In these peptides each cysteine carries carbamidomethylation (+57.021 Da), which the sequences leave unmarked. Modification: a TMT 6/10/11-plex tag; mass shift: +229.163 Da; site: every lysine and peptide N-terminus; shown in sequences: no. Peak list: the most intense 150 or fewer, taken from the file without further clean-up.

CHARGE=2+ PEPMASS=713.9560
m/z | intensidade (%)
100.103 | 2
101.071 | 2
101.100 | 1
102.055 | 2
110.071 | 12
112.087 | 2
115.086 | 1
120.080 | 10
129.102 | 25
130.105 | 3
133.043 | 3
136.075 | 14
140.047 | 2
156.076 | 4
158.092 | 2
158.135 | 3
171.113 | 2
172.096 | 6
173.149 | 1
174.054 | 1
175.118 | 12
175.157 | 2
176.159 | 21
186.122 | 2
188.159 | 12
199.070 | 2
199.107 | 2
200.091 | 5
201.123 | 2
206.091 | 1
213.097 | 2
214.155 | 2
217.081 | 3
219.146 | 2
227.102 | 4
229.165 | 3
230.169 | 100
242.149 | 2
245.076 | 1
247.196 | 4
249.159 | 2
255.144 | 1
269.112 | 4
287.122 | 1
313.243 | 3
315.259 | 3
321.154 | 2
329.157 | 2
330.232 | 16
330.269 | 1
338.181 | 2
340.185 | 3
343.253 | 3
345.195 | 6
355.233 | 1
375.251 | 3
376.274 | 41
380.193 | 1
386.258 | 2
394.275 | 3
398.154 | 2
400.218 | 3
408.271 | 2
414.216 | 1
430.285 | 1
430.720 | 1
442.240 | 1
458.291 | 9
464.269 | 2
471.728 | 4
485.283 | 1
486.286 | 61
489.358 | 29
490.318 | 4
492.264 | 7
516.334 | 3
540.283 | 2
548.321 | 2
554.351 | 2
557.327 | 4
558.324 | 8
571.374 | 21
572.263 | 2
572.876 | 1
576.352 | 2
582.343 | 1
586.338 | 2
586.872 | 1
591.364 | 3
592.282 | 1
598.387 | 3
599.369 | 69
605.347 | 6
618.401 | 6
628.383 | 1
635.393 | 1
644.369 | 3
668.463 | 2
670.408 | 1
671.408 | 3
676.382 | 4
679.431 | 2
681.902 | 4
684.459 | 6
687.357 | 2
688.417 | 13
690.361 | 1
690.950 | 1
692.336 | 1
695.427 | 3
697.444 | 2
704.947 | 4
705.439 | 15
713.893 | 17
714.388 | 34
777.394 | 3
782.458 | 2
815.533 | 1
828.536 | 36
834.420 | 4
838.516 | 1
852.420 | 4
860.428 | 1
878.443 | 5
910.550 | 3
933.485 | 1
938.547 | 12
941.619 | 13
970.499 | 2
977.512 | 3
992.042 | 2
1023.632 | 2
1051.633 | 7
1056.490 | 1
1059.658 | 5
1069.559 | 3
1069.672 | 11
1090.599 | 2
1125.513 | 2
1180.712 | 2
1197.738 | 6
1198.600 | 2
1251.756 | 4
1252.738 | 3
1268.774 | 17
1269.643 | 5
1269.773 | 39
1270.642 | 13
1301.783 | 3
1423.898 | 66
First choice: QQILPELK, 95%
Formula: C60[13C]8H117N13[15N]2O17; Calculated monoisotopic mass: 1425.8961 Da; Mass error: +0.9 ppm; Backbone bonds with an ion: 6 of 7; Source protein: ELMO domain-containing protein (NEMVEDRAFT_v1g171873, A7SLG8); Neutral mass: 1425.897 Da
Fragment matches: 376.274 is y1, 489.358 is y2, 618.401 is y3, 828.536 is y5, 941.619 is y6, 1069.672 is y7, 486.286 is b2, 599.369 is b3, 938.547 is b6, 1051.633 is b7, 697.444 is y4-18, 582.343 is b3-17, 695.427 is b4-17, 330.232 is a1, 458.291 is a2, 571.374 is a3, 910.550 is a6, 1023.632 is a7, 704.947 is precursor-18^2, 705.439 is precursor-17^2, 340.185 is internal LPE, 355.233 is internal QIL, 101.071 is Imm-Q, 102.055 is Imm-E, 230.169 is whole tag

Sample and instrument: Biological source: Nematostella vectensis. Protease: trypsin. Mass spectrometer used: Q Exactive.